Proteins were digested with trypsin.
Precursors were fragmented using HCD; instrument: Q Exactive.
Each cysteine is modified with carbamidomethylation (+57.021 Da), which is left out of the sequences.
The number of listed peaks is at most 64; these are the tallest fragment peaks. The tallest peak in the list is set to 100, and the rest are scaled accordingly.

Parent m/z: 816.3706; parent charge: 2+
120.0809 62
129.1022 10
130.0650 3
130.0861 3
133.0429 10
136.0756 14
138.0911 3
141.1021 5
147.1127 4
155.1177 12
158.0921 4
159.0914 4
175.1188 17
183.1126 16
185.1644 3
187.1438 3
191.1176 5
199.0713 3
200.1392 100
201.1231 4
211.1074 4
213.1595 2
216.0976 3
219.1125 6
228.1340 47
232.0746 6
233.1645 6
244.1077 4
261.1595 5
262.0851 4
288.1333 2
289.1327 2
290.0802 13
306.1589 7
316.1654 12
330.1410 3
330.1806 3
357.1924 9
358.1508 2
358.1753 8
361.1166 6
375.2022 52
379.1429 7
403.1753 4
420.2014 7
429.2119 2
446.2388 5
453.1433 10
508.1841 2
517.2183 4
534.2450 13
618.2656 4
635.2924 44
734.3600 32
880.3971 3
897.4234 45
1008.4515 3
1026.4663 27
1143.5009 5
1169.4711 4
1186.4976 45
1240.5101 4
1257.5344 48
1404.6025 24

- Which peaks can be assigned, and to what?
  120.0809: F immonium
133.0429: C(cam) immonium
136.0756: Y immonium
158.0921: y1-17
175.1188: y1
183.1126: int. VT-18
191.1176: int. FA-28
200.1392: a2
201.1231: int. VT
211.1074: b2-17
216.0976: int. TN
219.1125: int. FA
228.1340: b2
232.0746: int. AC
233.1645: int. LF-28
261.1595: int. LF
262.0851: int. CE-28
289.1327: y2-17
290.0802: int. CE
306.1589: y2
330.1410: int. TNN
357.1924: b3-18
358.1753: b3-17
361.1166: int. ACE
375.2022: b3
379.1429: int. FAC
403.1753: y3-17
420.2014: y3
429.2119: b4-17
446.2388: b4
453.1433: int. CEY
508.1841: int. FACE
517.2183: y4-17
534.2450: y4
618.2656: y5-17
635.2924: y5
734.3600: y6
880.3971: y7-17
897.4234: y7
1008.4515: y8-18
1026.4663: y8
1169.4711: y9-17
1186.4976: y9
1240.5101: y10-17
1257.5344: y10
1404.6025: y11

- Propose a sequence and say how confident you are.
  NLFACEYVTNNMR
Probability: 99%

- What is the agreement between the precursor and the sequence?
  The theoretical value, m/z 816.3689, yields a relative error of +2.1 ppm.